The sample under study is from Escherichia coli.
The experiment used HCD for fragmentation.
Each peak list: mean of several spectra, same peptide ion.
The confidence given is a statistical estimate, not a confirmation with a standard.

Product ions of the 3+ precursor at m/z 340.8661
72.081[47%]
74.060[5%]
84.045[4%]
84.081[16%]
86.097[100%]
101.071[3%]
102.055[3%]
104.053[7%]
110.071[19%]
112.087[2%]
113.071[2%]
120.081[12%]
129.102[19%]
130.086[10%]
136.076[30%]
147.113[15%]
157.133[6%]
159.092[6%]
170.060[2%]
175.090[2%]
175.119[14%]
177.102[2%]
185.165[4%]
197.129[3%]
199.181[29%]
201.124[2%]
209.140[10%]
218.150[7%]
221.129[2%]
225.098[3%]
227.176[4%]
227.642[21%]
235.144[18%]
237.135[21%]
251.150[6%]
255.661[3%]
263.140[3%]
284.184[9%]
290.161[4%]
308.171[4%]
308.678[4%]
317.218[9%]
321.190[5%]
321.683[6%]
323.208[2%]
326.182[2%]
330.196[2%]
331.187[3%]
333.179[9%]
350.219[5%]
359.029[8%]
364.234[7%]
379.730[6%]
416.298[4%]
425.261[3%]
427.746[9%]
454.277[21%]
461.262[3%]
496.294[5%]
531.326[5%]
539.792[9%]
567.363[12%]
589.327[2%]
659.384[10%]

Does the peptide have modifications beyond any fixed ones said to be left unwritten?
None to report.

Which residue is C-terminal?
Arginine (R).

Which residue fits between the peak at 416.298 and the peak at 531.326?
The match is aspartate (D): gap 115.028, residue mass 115.027.

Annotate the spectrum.
175.119 is y1 +R, 416.298 is y3 +KL, 531.326 is y4 +D, 659.384 is y5 +Q, 330.196 is y5 2+, 379.730 is y6 2+ +V, 461.262 is y7 2+ +Y, 263.140 is b2 +VY, 321.190 is y5-H2O 2+, 321.683 is y5-NH3 2+, 235.144 is a2, 72.081 is Imm-V, 84.045 is Imm-Q-NH3, 84.081 is Imm-K-NH3, 86.097 is Imm-L/I, 101.071 is Imm-Q, 112.087 is Imm-R-NH3, 136.076 is Imm-Y

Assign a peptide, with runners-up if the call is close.
- VYVQDKLR (99%)

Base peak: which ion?
That's Imm-L/I at m/z 86.097, in other words the immonium ion of leucine or isoleucine.

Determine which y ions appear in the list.
y1, y3, y4, y5, y6 and y7.

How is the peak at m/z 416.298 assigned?
m/z 416.298 = y3; the last 3 residues (KLR), charge 1+.